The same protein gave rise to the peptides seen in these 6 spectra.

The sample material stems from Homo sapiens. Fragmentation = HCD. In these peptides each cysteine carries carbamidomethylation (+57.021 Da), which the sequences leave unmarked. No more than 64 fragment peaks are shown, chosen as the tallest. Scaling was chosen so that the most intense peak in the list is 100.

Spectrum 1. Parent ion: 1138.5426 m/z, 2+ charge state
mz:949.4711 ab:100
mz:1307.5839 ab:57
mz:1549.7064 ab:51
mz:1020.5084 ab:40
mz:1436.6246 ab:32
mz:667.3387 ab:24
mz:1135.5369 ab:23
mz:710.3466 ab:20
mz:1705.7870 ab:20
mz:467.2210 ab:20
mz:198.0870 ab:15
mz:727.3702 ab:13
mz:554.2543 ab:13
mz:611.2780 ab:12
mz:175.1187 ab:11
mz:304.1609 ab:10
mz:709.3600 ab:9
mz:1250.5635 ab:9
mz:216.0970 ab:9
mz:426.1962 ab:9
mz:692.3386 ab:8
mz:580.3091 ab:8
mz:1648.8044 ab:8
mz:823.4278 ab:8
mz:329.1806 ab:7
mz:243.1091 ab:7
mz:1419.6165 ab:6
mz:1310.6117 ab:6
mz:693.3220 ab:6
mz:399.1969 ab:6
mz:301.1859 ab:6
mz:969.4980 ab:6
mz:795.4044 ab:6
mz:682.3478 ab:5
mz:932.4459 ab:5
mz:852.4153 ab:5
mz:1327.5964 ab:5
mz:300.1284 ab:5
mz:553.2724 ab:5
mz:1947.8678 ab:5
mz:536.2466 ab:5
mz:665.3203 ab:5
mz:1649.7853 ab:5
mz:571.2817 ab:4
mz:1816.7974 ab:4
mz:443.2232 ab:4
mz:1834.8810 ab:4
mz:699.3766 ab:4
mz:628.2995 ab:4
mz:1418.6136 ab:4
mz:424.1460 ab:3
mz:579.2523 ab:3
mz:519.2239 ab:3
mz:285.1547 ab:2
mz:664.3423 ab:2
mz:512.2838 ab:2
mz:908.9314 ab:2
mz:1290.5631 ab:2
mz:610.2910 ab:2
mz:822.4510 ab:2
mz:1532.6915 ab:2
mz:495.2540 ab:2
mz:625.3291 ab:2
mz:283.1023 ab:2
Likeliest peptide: GSALNQGVLEGDDAPGQSLYER, probability 0.99
Ions assigned:
mz:949.4711 ab:100 <y(8)>
mz:1307.5839 ab:57 <y(12)>
mz:1549.7064 ab:51 <y(14)>
mz:1020.5084 ab:40 <y(9)>
mz:1436.6246 ab:32 <y(13)>
mz:667.3387 ab:24 <y(5)>
mz:1135.5369 ab:23 <y(10)>
mz:710.3466 ab:20 <b(8)-17>
mz:1705.7870 ab:20 <y(16)>
mz:467.2210 ab:20 <y(3)>
mz:198.0870 ab:15 <b(3)-18>
mz:727.3702 ab:13 <b(8)>
mz:554.2543 ab:13 <b(6)-17>
mz:611.2780 ab:12 <b(7)-17>
mz:175.1187 ab:11 <y(1)>
mz:304.1609 ab:10 <y(2)>
mz:709.3600 ab:9 <b(8)-18>
mz:1250.5635 ab:9 <y(11)>
mz:216.0970 ab:9 <b(3)>
mz:426.1962 ab:9 <b(5)-17>
mz:692.3386 ab:8 <unassigned>
mz:580.3091 ab:8 <y(4)>
mz:1648.8044 ab:8 <unassigned>
mz:823.4278 ab:8 <b(9)-17>
mz:329.1806 ab:7 <b(4)>
mz:243.1091 ab:7 <int(NQ)>
mz:1419.6165 ab:6 <unassigned>
mz:1310.6117 ab:6 <unassigned>
mz:693.3220 ab:6 <unassigned>
mz:399.1969 ab:6 <int(NQGV)>
mz:301.1859 ab:6 <a(4)>
mz:969.4980 ab:6 <b(10)>
mz:795.4044 ab:6 <y(6)>
mz:682.3478 ab:5 <unassigned>
mz:932.4459 ab:5 <y(8)-17>
mz:852.4153 ab:5 <y(7)>
mz:1327.5964 ab:5 <b(14)>
mz:300.1284 ab:5 <int(NQG)>
mz:553.2724 ab:5 <b(6)-18>
mz:1947.8678 ab:5 <unassigned>
mz:536.2466 ab:5 <unassigned>
mz:665.3203 ab:5 <unassigned>
mz:1649.7853 ab:5 <unassigned>
mz:571.2817 ab:4 <b(6)>
mz:1816.7974 ab:4 <unassigned>
mz:443.2232 ab:4 <b(5)>
mz:1834.8810 ab:4 <unassigned>
mz:699.3766 ab:4 <a(8)>
mz:628.2995 ab:4 <b(7)>
mz:1418.6136 ab:4 <y(13)-18>
mz:424.1460 ab:3 <unassigned>
mz:579.2523 ab:3 <unassigned>
mz:519.2239 ab:3 <unassigned>
mz:285.1547 ab:2 <int(QGV)>
mz:664.3423 ab:2 <unassigned>
mz:512.2838 ab:2 <unassigned>
mz:908.9314 ab:2 <unassigned>
mz:1290.5631 ab:2 <y(12)-17>
mz:610.2910 ab:2 <b(7)-18>
mz:822.4510 ab:2 <b(9)-18>
mz:1532.6915 ab:2 <y(14)-17>
mz:495.2540 ab:2 <unassigned>
mz:625.3291 ab:2 <unassigned>
mz:283.1023 ab:2 <unassigned>

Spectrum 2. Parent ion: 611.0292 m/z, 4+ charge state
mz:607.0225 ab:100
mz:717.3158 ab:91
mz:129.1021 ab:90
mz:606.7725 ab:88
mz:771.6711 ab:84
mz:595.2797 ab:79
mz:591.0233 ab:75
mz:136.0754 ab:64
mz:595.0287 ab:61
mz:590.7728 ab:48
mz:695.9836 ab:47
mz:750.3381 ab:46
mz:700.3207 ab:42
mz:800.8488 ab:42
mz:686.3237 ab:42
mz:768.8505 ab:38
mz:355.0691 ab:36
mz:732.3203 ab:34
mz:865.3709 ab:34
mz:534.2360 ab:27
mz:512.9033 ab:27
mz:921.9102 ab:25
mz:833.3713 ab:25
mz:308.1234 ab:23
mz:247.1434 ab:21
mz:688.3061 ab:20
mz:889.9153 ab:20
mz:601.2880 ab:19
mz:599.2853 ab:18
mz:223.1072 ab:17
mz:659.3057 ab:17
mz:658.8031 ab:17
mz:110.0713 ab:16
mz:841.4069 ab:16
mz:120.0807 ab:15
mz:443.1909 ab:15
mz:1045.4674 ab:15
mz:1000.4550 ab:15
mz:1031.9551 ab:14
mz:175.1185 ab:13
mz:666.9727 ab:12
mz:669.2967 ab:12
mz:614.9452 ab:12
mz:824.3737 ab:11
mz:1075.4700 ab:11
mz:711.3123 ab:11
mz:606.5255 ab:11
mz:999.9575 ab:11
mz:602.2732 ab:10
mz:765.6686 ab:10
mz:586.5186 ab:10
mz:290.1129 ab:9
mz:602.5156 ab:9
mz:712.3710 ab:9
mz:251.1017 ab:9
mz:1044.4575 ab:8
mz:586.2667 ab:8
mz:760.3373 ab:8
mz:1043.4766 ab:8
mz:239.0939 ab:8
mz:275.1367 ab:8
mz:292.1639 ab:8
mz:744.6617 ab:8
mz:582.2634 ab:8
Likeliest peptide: KYSGYLEHM(ox)DRPFDSNYFR, probability 0.99
Ions assigned:
mz:607.0225 ab:100 <precursor-17^4+ 13C>
mz:717.3158 ab:91 <y(17)^3+>
mz:129.1021 ab:90 <unassigned>
mz:606.7725 ab:88 <precursor-17^4+>
mz:771.6711 ab:84 <y(18)^3+>
mz:595.2797 ab:79 <precursor-64^4+ 13C>
mz:591.0233 ab:75 <unassigned>
mz:136.0754 ab:64 <imm(Y)>
mz:595.0287 ab:61 <precursor-64^4+>
mz:590.7728 ab:48 <unassigned>
mz:695.9836 ab:47 <unassigned>
mz:750.3381 ab:46 <unassigned>
mz:700.3207 ab:42 <y(11)-64^2+>
mz:800.8488 ab:42 <y(12)^2+>
mz:686.3237 ab:42 <y(5)>
mz:768.8505 ab:38 <y(12)-64^2+>
mz:355.0691 ab:36 <unassigned>
mz:732.3203 ab:34 <y(11)^2+>
mz:865.3709 ab:34 <y(13)^2+>
mz:534.2360 ab:27 <y(12)^3+>
mz:512.9033 ab:27 <unassigned>
mz:921.9102 ab:25 <b(15)^2+>
mz:833.3713 ab:25 <y(13)-64^2+>
mz:308.1234 ab:23 <int(YSG)>
mz:247.1434 ab:21 <unassigned>
mz:688.3061 ab:20 <y(16)^3+>
mz:889.9153 ab:20 <unassigned>
mz:601.2880 ab:19 <y(9)^2+>
mz:599.2853 ab:18 <b(5)>
mz:223.1072 ab:17 <int(YS-28)>
mz:659.3057 ab:17 <y(10)^2+ 13C>
mz:658.8031 ab:17 <y(10)^2+>
mz:110.0713 ab:16 <imm(H)>
mz:841.4069 ab:16 <b(7)>
mz:120.0807 ab:15 <imm(F)>
mz:443.1909 ab:15 <unassigned>
mz:1045.4674 ab:15 <y(8)>
mz:1000.4550 ab:15 <y(16)-64^2+ 13C>
mz:1031.9551 ab:14 <y(16)^2+>
mz:175.1185 ab:13 <y(1)>
mz:666.9727 ab:12 <unassigned>
mz:669.2967 ab:12 <y(15)^3+>
mz:614.9452 ab:12 <b(15)^3+>
mz:824.3737 ab:11 <b(7)-17>
mz:1075.4700 ab:11 <y(17)^2+>
mz:711.3123 ab:11 <unassigned>
mz:606.5255 ab:11 <precursor-18^4+>
mz:999.9575 ab:11 <y(16)-64^2+>
mz:602.2732 ab:10 <unassigned>
mz:765.6686 ab:10 <unassigned>
mz:586.5186 ab:10 <unassigned>
mz:290.1129 ab:9 <int(YSG-18)>
mz:602.5156 ab:9 <unassigned>
mz:712.3710 ab:9 <b(6)>
mz:251.1017 ab:9 <int(YS)>
mz:1044.4575 ab:8 <unassigned>
mz:586.2667 ab:8 <unassigned>
mz:760.3373 ab:8 <unassigned>
mz:1043.4766 ab:8 <y(17)-64^2+>
mz:239.0939 ab:8 <unassigned>
mz:275.1367 ab:8 <b(2)-17>
mz:292.1639 ab:8 <b(2)>
mz:744.6617 ab:8 <unassigned>
mz:582.2634 ab:8 <unassigned>

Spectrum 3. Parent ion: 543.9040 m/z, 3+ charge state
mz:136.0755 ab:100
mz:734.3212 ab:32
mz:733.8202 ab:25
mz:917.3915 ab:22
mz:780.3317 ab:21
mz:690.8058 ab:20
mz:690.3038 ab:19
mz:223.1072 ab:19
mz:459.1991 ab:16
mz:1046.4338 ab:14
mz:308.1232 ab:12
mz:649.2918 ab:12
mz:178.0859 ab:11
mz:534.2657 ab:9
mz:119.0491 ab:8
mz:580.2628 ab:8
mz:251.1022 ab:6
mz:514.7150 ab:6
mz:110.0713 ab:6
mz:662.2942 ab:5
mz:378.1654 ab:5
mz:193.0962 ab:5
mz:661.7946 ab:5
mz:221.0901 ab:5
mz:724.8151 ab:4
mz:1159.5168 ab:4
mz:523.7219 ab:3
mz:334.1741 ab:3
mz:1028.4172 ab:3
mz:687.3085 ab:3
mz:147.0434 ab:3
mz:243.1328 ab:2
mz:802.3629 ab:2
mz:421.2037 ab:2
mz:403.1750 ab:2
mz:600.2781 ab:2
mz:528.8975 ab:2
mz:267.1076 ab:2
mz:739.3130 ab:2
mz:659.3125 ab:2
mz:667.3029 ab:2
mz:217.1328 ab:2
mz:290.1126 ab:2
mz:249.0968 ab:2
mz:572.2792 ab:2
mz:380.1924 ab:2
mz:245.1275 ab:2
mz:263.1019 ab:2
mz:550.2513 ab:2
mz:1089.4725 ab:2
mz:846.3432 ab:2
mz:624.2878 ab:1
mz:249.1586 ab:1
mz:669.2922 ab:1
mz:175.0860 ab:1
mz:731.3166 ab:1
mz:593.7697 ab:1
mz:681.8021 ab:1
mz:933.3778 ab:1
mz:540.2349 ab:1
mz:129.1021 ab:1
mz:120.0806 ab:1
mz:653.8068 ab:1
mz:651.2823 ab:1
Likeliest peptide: YSGYLEHMDRPFD, probability 0.99
Ions assigned:
mz:136.0755 ab:100 <imm(Y)>
mz:734.3212 ab:32 <y(12)^2+ 13C>
mz:733.8202 ab:25 <y(12)^2+>
mz:917.3915 ab:22 <y(7)>
mz:780.3317 ab:21 <y(6)>
mz:690.8058 ab:20 <y(11)^2+ 13C>
mz:690.3038 ab:19 <y(11)^2+>
mz:223.1072 ab:19 <a(2)>
mz:459.1991 ab:16 <y(7)^2+>
mz:1046.4338 ab:14 <y(8)>
mz:308.1232 ab:12 <b(3)>
mz:649.2918 ab:12 <y(5)>
mz:178.0859 ab:11 <unassigned>
mz:534.2657 ab:9 <y(4)>
mz:119.0491 ab:8 <unassigned>
mz:580.2628 ab:8 <y(9)^2+>
mz:251.1022 ab:6 <b(2)>
mz:514.7150 ab:6 <y(8)-18^2+>
mz:110.0713 ab:6 <imm(H)>
mz:662.2942 ab:5 <y(10)^2+ 13C>
mz:378.1654 ab:5 <y(3)>
mz:193.0962 ab:5 <int(GY-28)>
mz:661.7946 ab:5 <y(10)^2+>
mz:221.0901 ab:5 <int(GY)>
mz:724.8151 ab:4 <y(12)-18^2+>
mz:1159.5168 ab:4 <y(9)>
mz:523.7219 ab:3 <y(8)^2+>
mz:334.1741 ab:3 <int(GYL)>
mz:1028.4172 ab:3 <y(8)-18>
mz:687.3085 ab:3 <unassigned>
mz:147.0434 ab:3 <unassigned>
mz:243.1328 ab:2 <int(LE)>
mz:802.3629 ab:2 <unassigned>
mz:421.2037 ab:2 <int(SGYL)>
mz:403.1750 ab:2 <int(MDR)>
mz:600.2781 ab:2 <unassigned>
mz:528.8975 ab:2 <unassigned>
mz:267.1076 ab:2 <int(EH)>
mz:739.3130 ab:2 <unassigned>
mz:659.3125 ab:2 <unassigned>
mz:667.3029 ab:2 <unassigned>
mz:217.1328 ab:2 <int(PF-28)>
mz:290.1126 ab:2 <b(3)-18>
mz:249.0968 ab:2 <int(EH-18)>
mz:572.2792 ab:2 <unassigned>
mz:380.1924 ab:2 <int(LEH)>
mz:245.1275 ab:2 <int(PF)>
mz:263.1019 ab:2 <y(2)-18>
mz:550.2513 ab:2 <unassigned>
mz:1089.4725 ab:2 <unassigned>
mz:846.3432 ab:2 <unassigned>
mz:624.2878 ab:1 <unassigned>
mz:249.1586 ab:1 <unassigned>
mz:669.2922 ab:1 <unassigned>
mz:175.0860 ab:1 <unassigned>
mz:731.3166 ab:1 <unassigned>
mz:593.7697 ab:1 <unassigned>
mz:681.8021 ab:1 <unassigned>
mz:933.3778 ab:1 <unassigned>
mz:540.2349 ab:1 <int(HMDR)>
mz:129.1021 ab:1 <unassigned>
mz:120.0806 ab:1 <imm(F)>
mz:653.8068 ab:1 <unassigned>
mz:651.2823 ab:1 <unassigned>

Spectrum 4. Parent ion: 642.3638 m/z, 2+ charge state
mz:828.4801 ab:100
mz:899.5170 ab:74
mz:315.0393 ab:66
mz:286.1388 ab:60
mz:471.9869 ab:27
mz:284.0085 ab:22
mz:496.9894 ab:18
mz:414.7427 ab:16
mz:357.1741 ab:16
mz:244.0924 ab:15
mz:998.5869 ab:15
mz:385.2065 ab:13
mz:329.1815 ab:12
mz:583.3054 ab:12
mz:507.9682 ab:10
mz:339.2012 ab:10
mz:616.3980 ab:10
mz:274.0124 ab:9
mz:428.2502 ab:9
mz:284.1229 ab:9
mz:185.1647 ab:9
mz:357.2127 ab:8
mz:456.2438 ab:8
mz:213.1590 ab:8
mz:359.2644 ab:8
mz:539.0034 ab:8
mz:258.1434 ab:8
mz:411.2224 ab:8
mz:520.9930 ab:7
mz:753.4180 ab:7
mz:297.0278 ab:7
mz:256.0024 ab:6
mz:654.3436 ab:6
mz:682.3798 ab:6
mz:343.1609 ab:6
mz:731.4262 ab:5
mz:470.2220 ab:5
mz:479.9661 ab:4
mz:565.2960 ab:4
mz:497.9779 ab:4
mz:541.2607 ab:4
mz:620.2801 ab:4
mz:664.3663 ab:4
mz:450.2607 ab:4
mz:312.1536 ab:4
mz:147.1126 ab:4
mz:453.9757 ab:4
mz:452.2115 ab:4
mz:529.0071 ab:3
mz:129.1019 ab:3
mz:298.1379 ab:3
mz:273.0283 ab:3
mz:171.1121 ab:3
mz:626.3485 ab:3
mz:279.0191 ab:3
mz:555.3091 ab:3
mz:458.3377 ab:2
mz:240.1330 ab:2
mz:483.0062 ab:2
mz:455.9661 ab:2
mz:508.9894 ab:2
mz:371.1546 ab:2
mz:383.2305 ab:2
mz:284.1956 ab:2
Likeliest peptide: GDLVAPDASVLVK, probability 0.99
Ions assigned:
mz:828.4801 ab:100 <y(8)>
mz:899.5170 ab:74 <y(9)>
mz:315.0393 ab:66 <unassigned>
mz:286.1388 ab:60 <b(3)>
mz:471.9869 ab:27 <unassigned>
mz:284.0085 ab:22 <unassigned>
mz:496.9894 ab:18 <unassigned>
mz:414.7427 ab:16 <y(8)^2+>
mz:357.1741 ab:16 <unassigned>
mz:244.0924 ab:15 <unassigned>
mz:998.5869 ab:15 <y(10)>
mz:385.2065 ab:13 <b(4)>
mz:329.1815 ab:12 <unassigned>
mz:583.3054 ab:12 <int(PDASVL)>
mz:507.9682 ab:10 <unassigned>
mz:339.2012 ab:10 <unassigned>
mz:616.3980 ab:10 <y(6)>
mz:274.0124 ab:9 <unassigned>
mz:428.2502 ab:9 <a(5)>
mz:284.1229 ab:9 <int(APD)>
mz:185.1647 ab:9 <int(LV-28)>
mz:357.2127 ab:8 <y(7)-18^2+>
mz:456.2438 ab:8 <b(5)>
mz:213.1590 ab:8 <int(LV)>
mz:359.2644 ab:8 <y(3)>
mz:539.0034 ab:8 <unassigned>
mz:258.1434 ab:8 <a(3)>
mz:411.2224 ab:8 <unassigned>
mz:520.9930 ab:7 <unassigned>
mz:753.4180 ab:7 <unassigned>
mz:297.0278 ab:7 <unassigned>
mz:256.0024 ab:6 <unassigned>
mz:654.3436 ab:6 <unassigned>
mz:682.3798 ab:6 <unassigned>
mz:343.1609 ab:6 <unassigned>
mz:731.4262 ab:5 <y(7)>
mz:470.2220 ab:5 <int(PDASV)>
mz:479.9661 ab:4 <unassigned>
mz:565.2960 ab:4 <unassigned>
mz:497.9779 ab:4 <unassigned>
mz:541.2607 ab:4 <unassigned>
mz:620.2801 ab:4 <unassigned>
mz:664.3663 ab:4 <unassigned>
mz:450.2607 ab:4 <y(9)^2+>
mz:312.1536 ab:4 <unassigned>
mz:147.1126 ab:4 <y(1)>
mz:453.9757 ab:4 <unassigned>
mz:452.2115 ab:4 <unassigned>
mz:529.0071 ab:3 <unassigned>
mz:129.1019 ab:3 <y(1)-18>
mz:298.1379 ab:3 <unassigned>
mz:273.0283 ab:3 <unassigned>
mz:171.1121 ab:3 <int(VA)>
mz:626.3485 ab:3 <unassigned>
mz:279.0191 ab:3 <unassigned>
mz:555.3091 ab:3 <unassigned>
mz:458.3377 ab:2 <y(4)>
mz:240.1330 ab:2 <unassigned>
mz:483.0062 ab:2 <unassigned>
mz:455.9661 ab:2 <unassigned>
mz:508.9894 ab:2 <unassigned>
mz:371.1546 ab:2 <int(PDAS)>
mz:383.2305 ab:2 <unassigned>
mz:284.1956 ab:2 <int(LVA)>

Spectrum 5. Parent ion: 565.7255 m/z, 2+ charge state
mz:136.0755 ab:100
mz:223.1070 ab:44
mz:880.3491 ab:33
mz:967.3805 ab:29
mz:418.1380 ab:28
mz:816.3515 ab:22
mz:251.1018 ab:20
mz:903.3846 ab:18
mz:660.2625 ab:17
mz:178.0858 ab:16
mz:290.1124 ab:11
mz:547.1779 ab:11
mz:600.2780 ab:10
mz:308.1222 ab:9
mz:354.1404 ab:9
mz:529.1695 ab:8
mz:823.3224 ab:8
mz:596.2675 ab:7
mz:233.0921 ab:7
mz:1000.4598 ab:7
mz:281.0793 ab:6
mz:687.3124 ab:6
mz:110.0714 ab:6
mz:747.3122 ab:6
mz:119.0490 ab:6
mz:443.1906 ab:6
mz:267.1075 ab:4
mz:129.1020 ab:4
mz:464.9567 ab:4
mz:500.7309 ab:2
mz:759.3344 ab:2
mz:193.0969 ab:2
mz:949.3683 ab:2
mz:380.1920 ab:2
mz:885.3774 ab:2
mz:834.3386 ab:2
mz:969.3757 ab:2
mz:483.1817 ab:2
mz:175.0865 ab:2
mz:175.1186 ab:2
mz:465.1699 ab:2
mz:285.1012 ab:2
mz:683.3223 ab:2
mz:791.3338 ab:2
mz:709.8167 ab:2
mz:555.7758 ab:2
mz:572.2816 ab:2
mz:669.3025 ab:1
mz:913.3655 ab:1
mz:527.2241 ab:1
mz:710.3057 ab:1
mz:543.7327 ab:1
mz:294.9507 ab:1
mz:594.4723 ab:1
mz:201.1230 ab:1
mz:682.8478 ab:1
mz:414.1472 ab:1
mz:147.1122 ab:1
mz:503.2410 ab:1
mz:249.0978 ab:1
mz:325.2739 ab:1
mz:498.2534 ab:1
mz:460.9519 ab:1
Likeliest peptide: YSGYLEHM(ox)D, probability 0.99
Ions assigned:
mz:136.0755 ab:100 <imm(Y)>
mz:223.1070 ab:44 <a(2)>
mz:880.3491 ab:33 <y(7)>
mz:967.3805 ab:29 <y(8)>
mz:418.1380 ab:28 <y(3)>
mz:816.3515 ab:22 <y(7)-64>
mz:251.1018 ab:20 <b(2)>
mz:903.3846 ab:18 <y(8)-64>
mz:660.2625 ab:17 <y(5)>
mz:178.0858 ab:16 <unassigned>
mz:290.1124 ab:11 <b(3)-18>
mz:547.1779 ab:11 <y(4)>
mz:600.2780 ab:10 <unassigned>
mz:308.1222 ab:9 <b(3)>
mz:354.1404 ab:9 <y(3)-64>
mz:529.1695 ab:8 <y(4)-18>
mz:823.3224 ab:8 <y(6)>
mz:596.2675 ab:7 <y(5)-64>
mz:233.0921 ab:7 <b(2)-18>
mz:1000.4598 ab:7 <unassigned>
mz:281.0793 ab:6 <y(2)>
mz:687.3124 ab:6 <unassigned>
mz:110.0714 ab:6 <imm(H)>
mz:747.3122 ab:6 <unassigned>
mz:119.0490 ab:6 <unassigned>
mz:443.1906 ab:6 <unassigned>
mz:267.1075 ab:4 <int(EH)>
mz:129.1020 ab:4 <unassigned>
mz:464.9567 ab:4 <unassigned>
mz:500.7309 ab:2 <unassigned>
mz:759.3344 ab:2 <unassigned>
mz:193.0969 ab:2 <unassigned>
mz:949.3683 ab:2 <y(8)-18>
mz:380.1920 ab:2 <int(LEH)>
mz:885.3774 ab:2 <unassigned>
mz:834.3386 ab:2 <unassigned>
mz:969.3757 ab:2 <unassigned>
mz:483.1817 ab:2 <y(4)-64>
mz:175.0865 ab:2 <unassigned>
mz:175.1186 ab:2 <unassigned>
mz:465.1699 ab:2 <unassigned>
mz:285.1012 ab:2 <int(HM(ox))>
mz:683.3223 ab:2 <unassigned>
mz:791.3338 ab:2 <unassigned>
mz:709.8167 ab:2 <unassigned>
mz:555.7758 ab:2 <unassigned>
mz:572.2816 ab:2 <unassigned>
mz:669.3025 ab:1 <unassigned>
mz:913.3655 ab:1 <unassigned>
mz:527.2241 ab:1 <int(LEHM(ox))>
mz:710.3057 ab:1 <unassigned>
mz:543.7327 ab:1 <unassigned>
mz:294.9507 ab:1 <unassigned>
mz:594.4723 ab:1 <unassigned>
mz:201.1230 ab:1 <unassigned>
mz:682.8478 ab:1 <unassigned>
mz:414.1472 ab:1 <unassigned>
mz:147.1122 ab:1 <unassigned>
mz:503.2410 ab:1 <unassigned>
mz:249.0978 ab:1 <int(EH-18)>
mz:325.2739 ab:1 <unassigned>
mz:498.2534 ab:1 <unassigned>
mz:460.9519 ab:1 <unassigned>

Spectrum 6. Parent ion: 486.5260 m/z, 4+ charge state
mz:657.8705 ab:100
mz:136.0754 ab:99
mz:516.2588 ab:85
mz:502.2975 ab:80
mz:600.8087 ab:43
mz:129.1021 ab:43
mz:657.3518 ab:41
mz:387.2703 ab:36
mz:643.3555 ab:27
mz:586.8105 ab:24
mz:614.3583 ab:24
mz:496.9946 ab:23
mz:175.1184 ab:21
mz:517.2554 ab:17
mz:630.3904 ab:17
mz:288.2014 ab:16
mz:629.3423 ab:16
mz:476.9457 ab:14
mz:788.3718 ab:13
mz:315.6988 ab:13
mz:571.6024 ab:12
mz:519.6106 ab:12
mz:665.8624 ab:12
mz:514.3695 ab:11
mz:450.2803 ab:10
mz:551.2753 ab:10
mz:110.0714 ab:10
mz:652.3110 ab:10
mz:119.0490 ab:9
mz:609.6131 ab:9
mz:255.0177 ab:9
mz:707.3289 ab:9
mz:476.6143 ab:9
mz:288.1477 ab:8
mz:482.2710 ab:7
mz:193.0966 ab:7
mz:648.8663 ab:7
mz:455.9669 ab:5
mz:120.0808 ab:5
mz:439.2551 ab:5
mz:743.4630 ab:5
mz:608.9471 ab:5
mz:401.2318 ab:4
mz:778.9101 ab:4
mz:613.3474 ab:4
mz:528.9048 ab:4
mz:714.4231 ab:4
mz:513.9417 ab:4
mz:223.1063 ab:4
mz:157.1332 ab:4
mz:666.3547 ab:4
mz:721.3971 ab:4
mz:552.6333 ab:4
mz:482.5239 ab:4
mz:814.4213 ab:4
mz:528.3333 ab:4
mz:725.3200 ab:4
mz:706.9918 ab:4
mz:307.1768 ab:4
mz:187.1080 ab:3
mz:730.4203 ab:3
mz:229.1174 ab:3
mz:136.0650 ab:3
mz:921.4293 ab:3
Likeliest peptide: RMLDISGDRGVLKDVIR, probability 0.99
Ions assigned:
mz:657.8705 ab:100 <y(12)^2+>
mz:136.0754 ab:99 <unassigned>
mz:516.2588 ab:85 <b(4)>
mz:502.2975 ab:80 <y(4)>
mz:600.8087 ab:43 <b(11)^2+>
mz:129.1021 ab:43 <unassigned>
mz:657.3518 ab:41 <b(12)^2+>
mz:387.2703 ab:36 <y(3)>
mz:643.3555 ab:27 <unassigned>
mz:586.8105 ab:24 <unassigned>
mz:614.3583 ab:24 <y(11)^2+>
mz:496.9946 ab:23 <unassigned>
mz:175.1184 ab:21 <y(1)>
mz:517.2554 ab:17 <unassigned>
mz:630.3904 ab:17 <y(5)>
mz:288.2014 ab:16 <y(2)>
mz:629.3423 ab:16 <b(5)>
mz:476.9457 ab:14 <y(13)^3+ 13C>
mz:788.3718 ab:13 <unassigned>
mz:315.6988 ab:13 <y(5)^2+>
mz:571.6024 ab:12 <unassigned>
mz:519.6106 ab:12 <b(14)^3+>
mz:665.8624 ab:12 <unassigned>
mz:514.3695 ab:11 <unassigned>
mz:450.2803 ab:10 <unassigned>
mz:551.2753 ab:10 <b(10)^2+>
mz:110.0714 ab:10 <unassigned>
mz:652.3110 ab:10 <unassigned>
mz:119.0490 ab:9 <unassigned>
mz:609.6131 ab:9 <unassigned>
mz:255.0177 ab:9 <unassigned>
mz:707.3289 ab:9 <unassigned>
mz:476.6143 ab:9 <y(13)^3+>
mz:288.1477 ab:8 <b(2)>
mz:482.2710 ab:7 <precursor-17^4+>
mz:193.0966 ab:7 <unassigned>
mz:648.8663 ab:7 <y(12)-18^2+>
mz:455.9669 ab:5 <unassigned>
mz:120.0808 ab:5 <unassigned>
mz:439.2551 ab:5 <unassigned>
mz:743.4630 ab:5 <unassigned>
mz:608.9471 ab:5 <unassigned>
mz:401.2318 ab:4 <b(3)>
mz:778.9101 ab:4 <b(14)^2+>
mz:613.3474 ab:4 <unassigned>
mz:528.9048 ab:4 <unassigned>
mz:714.4231 ab:4 <y(13)^2+>
mz:513.9417 ab:4 <unassigned>
mz:223.1063 ab:4 <unassigned>
mz:157.1332 ab:4 <unassigned>
mz:666.3547 ab:4 <unassigned>
mz:721.3971 ab:4 <b(13)^2+>
mz:552.6333 ab:4 <b(15)^3+>
mz:482.5239 ab:4 <precursor-17^4+ 13C>
mz:814.4213 ab:4 <unassigned>
mz:528.3333 ab:4 <y(9)^2+>
mz:725.3200 ab:4 <unassigned>
mz:706.9918 ab:4 <unassigned>
mz:307.1768 ab:4 <unassigned>
mz:187.1080 ab:3 <unassigned>
mz:730.4203 ab:3 <unassigned>
mz:229.1174 ab:3 <int(LD)>
mz:136.0650 ab:3 <b(2)-17^2+>
mz:921.4293 ab:3 <unassigned>

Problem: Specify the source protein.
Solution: Inactive peptidyl-prolyl cis-trans isomerase FKBP6 (FKBP6, O75344).

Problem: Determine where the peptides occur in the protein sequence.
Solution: GSALNQGVLEGDDAPGQSLYER (3-24), RMLDISGDRGVLKDVIR (28-44), GDLVAPDASVLVK (48-60), KYSGYLEHMDRPFDSNYFR (60-78), YSGYLEHMD (61-69), YSGYLEHMDRPFD (61-73).

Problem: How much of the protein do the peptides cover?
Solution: Sequence coverage is 21% (70 of 327 residues).